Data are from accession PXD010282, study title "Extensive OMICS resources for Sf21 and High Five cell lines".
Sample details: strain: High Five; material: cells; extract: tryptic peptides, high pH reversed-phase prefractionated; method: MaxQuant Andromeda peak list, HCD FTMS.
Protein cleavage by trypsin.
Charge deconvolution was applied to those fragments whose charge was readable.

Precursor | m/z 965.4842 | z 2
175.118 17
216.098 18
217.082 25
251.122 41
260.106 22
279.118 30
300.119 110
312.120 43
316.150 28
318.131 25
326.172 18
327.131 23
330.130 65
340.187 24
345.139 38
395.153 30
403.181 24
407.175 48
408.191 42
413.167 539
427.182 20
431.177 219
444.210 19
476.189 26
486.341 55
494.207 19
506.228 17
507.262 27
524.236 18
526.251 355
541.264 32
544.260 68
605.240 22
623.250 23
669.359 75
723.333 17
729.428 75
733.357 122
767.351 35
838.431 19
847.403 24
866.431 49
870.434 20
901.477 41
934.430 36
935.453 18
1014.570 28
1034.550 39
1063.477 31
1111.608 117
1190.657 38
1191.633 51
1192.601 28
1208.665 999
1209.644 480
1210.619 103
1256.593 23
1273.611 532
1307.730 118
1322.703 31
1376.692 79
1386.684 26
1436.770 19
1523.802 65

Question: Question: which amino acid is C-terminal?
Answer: R, arginine.

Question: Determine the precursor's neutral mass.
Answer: It is 1928.954 Da, since (m/z − 1.00728) × 2 gives that value.

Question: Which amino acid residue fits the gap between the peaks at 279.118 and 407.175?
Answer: The gap equals 128.057 and corresponds to glutamine (Q), which has a residue mass of 128.059.

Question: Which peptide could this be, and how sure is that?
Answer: FMQSEVPPLGDQDVLVR
Reliability: very likely, 90%
Next best: none in contention

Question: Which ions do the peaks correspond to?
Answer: y11 at 1208.665 | y12 at 1307.730 | y10 at 1111.608 | y6 at 729.428 | y14 at 1523.802 | y4 at 486.341 | y11-NH3 at 1191.633 | b3 at 407.175 | y8 at 901.477 | a2 at 251.122 | int QSE at 345.139 | y11-H2O at 1190.657 | b2 at 279.118 | y9 at 1014.570 | int SEV at 316.150 | b4-H2O at 476.189 | b5 at 623.250 | int QSE-H2O at 327.131 | b5-H2O at 605.240 | int QSEV at 444.210 | b4 at 494.207 | y13 at 1436.770 | int EVP at 326.172 | y1 at 175.118

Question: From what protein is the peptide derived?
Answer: Enoyl-[acyl-carrier-protein] reductase, mitochondrial (LOC113500303, A0A7E5W9G5, Trichoplusia ni), residues 50 to 66.